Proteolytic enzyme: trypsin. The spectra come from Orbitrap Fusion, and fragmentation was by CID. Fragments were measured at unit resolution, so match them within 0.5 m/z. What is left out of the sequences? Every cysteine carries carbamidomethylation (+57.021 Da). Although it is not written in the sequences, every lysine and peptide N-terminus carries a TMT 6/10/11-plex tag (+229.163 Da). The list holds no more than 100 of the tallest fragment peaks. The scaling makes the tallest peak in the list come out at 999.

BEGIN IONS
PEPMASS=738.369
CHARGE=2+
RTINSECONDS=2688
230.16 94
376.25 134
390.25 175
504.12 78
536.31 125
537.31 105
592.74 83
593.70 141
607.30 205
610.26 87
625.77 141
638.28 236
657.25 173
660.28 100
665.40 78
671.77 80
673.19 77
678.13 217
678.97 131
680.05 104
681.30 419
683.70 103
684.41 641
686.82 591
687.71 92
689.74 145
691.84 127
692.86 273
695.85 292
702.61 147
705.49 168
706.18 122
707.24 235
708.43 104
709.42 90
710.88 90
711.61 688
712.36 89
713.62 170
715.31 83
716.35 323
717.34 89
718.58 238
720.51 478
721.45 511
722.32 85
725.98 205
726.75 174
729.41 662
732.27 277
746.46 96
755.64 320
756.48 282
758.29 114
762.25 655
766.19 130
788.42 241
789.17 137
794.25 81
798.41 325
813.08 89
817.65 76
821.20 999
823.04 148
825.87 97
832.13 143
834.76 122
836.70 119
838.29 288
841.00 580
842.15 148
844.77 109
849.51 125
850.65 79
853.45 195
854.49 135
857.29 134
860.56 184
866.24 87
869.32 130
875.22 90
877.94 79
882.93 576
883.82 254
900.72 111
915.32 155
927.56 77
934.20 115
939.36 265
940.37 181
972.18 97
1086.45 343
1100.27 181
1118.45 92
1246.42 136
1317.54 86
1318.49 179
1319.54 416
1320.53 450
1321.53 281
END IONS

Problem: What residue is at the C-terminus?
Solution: K (lysine).

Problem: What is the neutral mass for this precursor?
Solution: From (m/z − 1.00728) × 2 we get 1474.723 Da.

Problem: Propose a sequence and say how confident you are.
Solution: CFTCAACK
Certainty: 0.90
Also possible: none in contention

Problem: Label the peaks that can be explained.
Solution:
mz,ion
376.25,y_1
536.31,y_2
607.30,y_3
678.13,y_4
838.29,y_5
939.36,y_6
1086.45,y_7
390.25,b_1
638.28,b_3
798.41,b_4
869.32,b_5
1100.27,b_7
610.26,a_3
729.41,parent-H2O++

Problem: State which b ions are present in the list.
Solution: b1, b3, b4, b5 and b7.